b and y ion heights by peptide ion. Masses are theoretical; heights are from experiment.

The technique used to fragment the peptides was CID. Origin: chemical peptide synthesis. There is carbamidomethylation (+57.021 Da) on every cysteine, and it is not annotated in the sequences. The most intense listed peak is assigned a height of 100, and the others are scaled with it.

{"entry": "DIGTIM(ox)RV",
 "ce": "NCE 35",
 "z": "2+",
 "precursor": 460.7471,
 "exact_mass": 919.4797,
 "mzs": [229.118,274.187,286.140,346.692,387.187,402.208,403.234,421.223,500.271,534.307,635.354,692.376,803.408],
 "intensities": [29,6,3,18,21,12,3,18,3,24,9,100,3],
 "ion": ["b2","y2","b3","y6^2","b4","b7^2","y7^2","y3","b5","y4","y5","y6","b7"]}

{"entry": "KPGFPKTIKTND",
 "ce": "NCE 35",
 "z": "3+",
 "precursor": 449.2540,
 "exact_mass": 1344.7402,
 "mzs": [134.045,215.626,226.155,248.088,295.661,328.200,346.185,349.135,378.724,430.245,435.266,458.759,477.230,499.313,527.298,532.293,549.837,560.803,590.314,606.859,609.330,655.393,691.362,869.524,916.510],
 "intensities": [1,3,9,1,2,7,9,2,4,8,5,4,16,3,7,2,2,6,19,10,100,23,23,2,3],
 "ion": ["y1","b4^2","b2","y2","y5^2","b6^2","y6^2","y3","b7^2","b4","b8^2","y8^2","y4","b9^2","b5","y9^2","b10^2","y10^2","y5","b11^2","y11^2","b6","y6","b8","y8"]}

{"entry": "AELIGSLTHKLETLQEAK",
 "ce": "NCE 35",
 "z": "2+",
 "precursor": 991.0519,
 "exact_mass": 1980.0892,
 "mzs": [689.383,697.388,749.417,777.928,818.425,834.470,882.481,891.012,917.999,922.499,931.509,1050.594,1059.604,1163.678,1196.663,1292.721,1297.711,1506.853,1554.849],
 "intensities": [38,12,25,25,38,38,50,50,100,25,50,38,50,12,50,50,50,25,25],
 "ion": ["y6","b13^2","y13^2","y14^2","y7","y15^2","b16^2","y16^2","b17^2","b9","y8","b10","y9","b11","y10","b12","y11","b14","y14"]}

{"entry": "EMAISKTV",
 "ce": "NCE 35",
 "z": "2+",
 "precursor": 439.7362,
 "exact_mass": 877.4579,
 "mzs": [219.134,261.090,274.176,309.695,332.127,347.229,375.215,381.197,434.261,445.212,532.244,547.345,618.382,660.339,761.386],
 "intensities": [35,26,6,26,18,100,3,15,53,6,3,68,85,15,18],
 "ion": ["y2","b2","y5^2","y6^2","b3","y3","y7^2","b7^2","y4","b4","b5","y5","y6","b6","b7"]}

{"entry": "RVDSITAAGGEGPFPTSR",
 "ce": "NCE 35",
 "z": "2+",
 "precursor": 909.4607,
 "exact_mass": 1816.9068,
 "mzs": [371.204,458.236,460.251,571.320,672.367,679.839,704.373,724.362,728.365,743.405,761.394,778.889,781.876,814.442,822.405,871.463,890.437,928.485,947.458,1004.480,1057.527,1075.517,1114.549,1146.554,1211.601,1247.601,1358.670,1360.686,1447.718,1556.770,1562.745,1643.802,1661.813],
 "intensities": [45,6,5,3,3,1,6,2,2,10,100,2,2,12,2,5,6,7,5,14,81,11,10,10,2,13,23,7,81,2,6,4,8],
 "ion": ["b3","b4","y4","b5","b6","b14^2","y6","y15^2","b15^2","b7","y7","b16^2","y16^2","b8","b17^2","b9","y8","b10","y9","y10","b11","y11","b12","y12","b13","y13","b14","y14","y15","b16","y16","b17","y17"]}

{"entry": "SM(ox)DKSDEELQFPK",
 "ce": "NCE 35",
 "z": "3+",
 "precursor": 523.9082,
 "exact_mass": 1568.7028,
 "mzs": [235.075,244.166,260.150,316.692,340.631,350.102,381.213,391.234,405.153,445.735,469.674,478.197,503.248,519.293,546.764,565.229,590.245,610.812,632.377,663.780,668.325,680.256,712.306,741.843,761.419,809.298,890.462,938.341,1051.425],
 "intensities": [17,24,4,19,23,6,6,57,23,3,74,7,30,4,3,4,30,10,89,19,100,26,7,10,40,24,7,39,1],
 "ion": ["b2","y2","y4^2","y5^2","b6^2","b3","y6^2","y3","b7^2","y7^2","b8^2","b4","y8^2","y4","y9^2","b5","b10^2","y10^2","y5","b11^2","y11^2","b6","b12^2","y12^2","y6","b7","y7","b8","b9"]}